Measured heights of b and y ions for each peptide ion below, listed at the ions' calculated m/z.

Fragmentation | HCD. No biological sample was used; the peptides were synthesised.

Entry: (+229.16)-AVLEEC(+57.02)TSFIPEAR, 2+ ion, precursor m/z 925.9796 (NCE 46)
175.119 450 y1
246.156 539 y2
301.207 999 b1
375.199 20 y3
400.276 589 b2
472.251 210 y4
513.360 320 b3
585.336 40 y5
642.402 340 b4
732.404 20 y6
771.445 180 b5
819.436 30 y7
920.484 10 y8
931.476 60 b6
1032.523 20 b7
1080.514 20 y9
1119.555 20 b8
1209.557 20 y10

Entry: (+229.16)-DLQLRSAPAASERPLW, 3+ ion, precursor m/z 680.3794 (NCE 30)
205.097 370 y1
318.181 111 y2
345.197 999 b1
415.234 481 y3
428.266 999 b5 2+
458.281 296 b2
471.782 481 b6 2+
507.301 666 b7 2+
513.772 703 y9 2+
555.827 74 b8 2+
571.335 370 y4
586.340 629 b3
591.346 407 b9 2+
626.864 703 b10 2+
670.380 814 b11 2+
699.424 259 b4
727.399 74 y13 2+
734.901 740 b12 2+
787.410 185 y6
791.428 111 y14 2+
812.952 222 b13 2+
847.970 703 y15 2+
858.447 222 y7
929.484 111 y8
1026.537 629 y9
1097.574 148 y10
1184.606 259 y11

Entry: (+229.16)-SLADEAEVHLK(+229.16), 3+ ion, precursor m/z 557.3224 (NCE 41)
313.713 400 y3 2+
317.202 100 b1
363.247 30 y4 2+
376.276 819 y1
430.286 150 b2
489.360 999 y2
501.323 180 b3
616.350 609 b4
626.419 400 y3
725.487 70 y4
745.393 599 b5
816.430 450 b6
854.530 30 y5
945.473 649 b7
1044.541 120 b8

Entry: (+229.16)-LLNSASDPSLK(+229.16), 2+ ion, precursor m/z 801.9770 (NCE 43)
343.254 839 b1
376.276 529 y1
456.338 290 b2
489.360 170 y2
570.381 230 b3
576.392 150 y3
657.413 180 b4
673.445 999 y4
728.450 90 b5
788.472 30 y5
815.482 50 b6
930.509 290 b7

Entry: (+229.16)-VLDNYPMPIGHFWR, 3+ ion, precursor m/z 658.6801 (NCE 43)
175.119 150 y1
323.166 30 y4 2+
329.239 280 b1
351.677 30 y5 2+
361.198 60 y2
408.219 10 y6 2+
442.323 170 b2
456.746 30 y7 2+
508.267 100 y3
557.350 739 b3
645.326 50 y4
671.393 999 b4
702.347 220 y5
815.431 100 y6
834.456 310 b5
912.484 410 y7
931.509 20 b6
1043.524 50 y8
1062.549 20 b7
1140.577 70 y9

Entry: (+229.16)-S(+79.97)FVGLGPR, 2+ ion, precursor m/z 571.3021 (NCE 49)
175.119 999 y1
272.172 460 y2
329.193 480 y3
397.169 330 b1
442.277 190 y4
499.299 490 y5
544.237 10 b2
598.367 230 y6
643.305 70 b3
700.327 120 b4
745.436 170 y7

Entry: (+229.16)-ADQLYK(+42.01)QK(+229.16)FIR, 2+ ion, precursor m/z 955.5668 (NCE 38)
175.119 380 y1
288.203 50 y2
301.207 250 b1
416.234 999 b2
435.271 80 y3
544.293 430 b3
545.850 20 y6 2+
627.382 20 y7 2+
657.377 230 b4
683.924 30 y8 2+
738.435 150 b8 2+
747.953 220 y9 2+
792.529 70 y4
805.467 50 y10 2+
811.969 100 b9 2+
820.440 180 b5
868.511 100 b10 2+
920.588 100 y5
990.546 120 b6
1090.693 110 y6
1118.604 60 b7
1253.757 160 y7
1366.841 90 y8
1475.862 20 b8
1494.899 220 y9
1609.926 80 y10
1622.931 20 b9
1736.015 80 b10

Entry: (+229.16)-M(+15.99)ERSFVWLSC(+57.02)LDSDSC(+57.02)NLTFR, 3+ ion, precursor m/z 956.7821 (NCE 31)
175.119 200 y1
423.235 200 y3
591.302 200 b7 2+
647.844 400 b8 2+
650.362 100 y5
691.360 200 b9 2+
771.376 300 b10 2+
810.393 100 y6
827.918 200 b11 2+
885.431 599 b12 2+
897.425 899 y7
986.461 400 b14 2+
986.948 200 y16 2+
995.518 100 b6
1012.452 200 y8
1099.484 999 y9
1167.014 100 b17 2+
1214.511 999 y10
1327.595 400 y11
1487.625 300 y12
1574.657 500 y13
1687.741 100 y14

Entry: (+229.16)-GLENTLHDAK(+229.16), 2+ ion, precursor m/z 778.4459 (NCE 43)
287.192 480 b1
376.276 350 y1
400.276 290 b2
447.313 999 y2
529.318 400 b3
562.340 310 y3
643.361 460 b4
699.399 270 y4
744.409 470 b5
812.483 150 y5
857.493 280 b6
994.552 90 b7
1027.573 80 y7
1109.579 110 b8

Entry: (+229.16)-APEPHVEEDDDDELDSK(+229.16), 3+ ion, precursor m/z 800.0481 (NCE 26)
301.207 120 b1
376.276 110 y1
381.211 999 b5 2+
430.745 420 b6 2+
463.308 509 y2
495.266 470 b7 2+
527.303 919 b3
559.788 320 b8 2+
578.335 559 y3
617.301 390 b9 2+
624.355 130 b4
674.815 300 b10 2+
691.419 350 y4
705.310 10 y10 2+
732.328 330 b11 2+
761.414 200 b5
769.831 10 y11 2+
789.841 509 b12 2+
819.365 50 y12 2+
820.461 230 y5
854.363 789 b13 2+
860.483 100 b6
887.894 50 y13 2+
910.905 280 b14 2+
935.488 210 y6
936.421 809 y14 2+
968.418 350 b15 2+
989.525 30 b7
1011.934 60 b16 2+
1049.469 80 y16 2+
1050.515 190 y7
1165.542 190 y8
1233.595 10 b9
1280.569 190 y9
1409.612 180 y10
1538.654 260 y11
1637.723 90 y12

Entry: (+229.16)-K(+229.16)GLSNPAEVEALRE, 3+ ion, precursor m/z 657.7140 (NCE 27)
148.060 80 y1
294.218 70 b1 2+
304.162 30 y2
322.728 30 b2 2+
379.270 250 b3 2+
417.246 30 y3
422.786 220 b4 2+
479.808 999 b5 2+
488.283 280 y4
507.267 200 y9 2+
528.334 150 b6 2+
563.853 410 b7 2+
587.428 30 b1
617.325 160 y5
628.374 649 b8 2+
677.908 220 b9 2+
716.394 210 y6
742.430 360 b10 2+
777.948 170 b11 2+
834.490 50 b12 2+
844.566 20 b4
845.436 170 y7
916.473 60 y8
958.609 110 b5
1013.526 240 y9
1127.569 40 y10
1214.601 50 y11

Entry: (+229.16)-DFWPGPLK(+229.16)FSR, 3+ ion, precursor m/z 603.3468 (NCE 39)
175.119 310 y1
262.151 60 y2
345.197 519 b1
383.742 20 y4 2+
409.219 70 y3
440.284 10 y5 2+
488.811 150 y6 2+
492.266 619 b2
517.321 70 y7 2+
565.848 999 y8 2+
658.887 190 y9 2+
678.345 609 b3
700.411 140 b8 2+
732.422 200 y10 2+
766.477 30 y4
773.945 50 b9 2+
775.398 20 b4
817.461 120 b10 2+
832.419 160 b5
879.561 20 y5
976.614 70 y6
1033.636 60 y7
1130.688 210 y8

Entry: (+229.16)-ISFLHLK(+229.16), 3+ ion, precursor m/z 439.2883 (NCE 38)
313.713 270 y3 2+
343.254 160 b1
370.255 10 y4 2+
376.276 819 y1
414.252 60 b5 2+
430.286 490 b2
487.305 10 y6 2+
489.360 999 y2
577.355 779 b3
626.419 180 y3
690.439 519 b4
739.503 20 y4
827.498 20 b5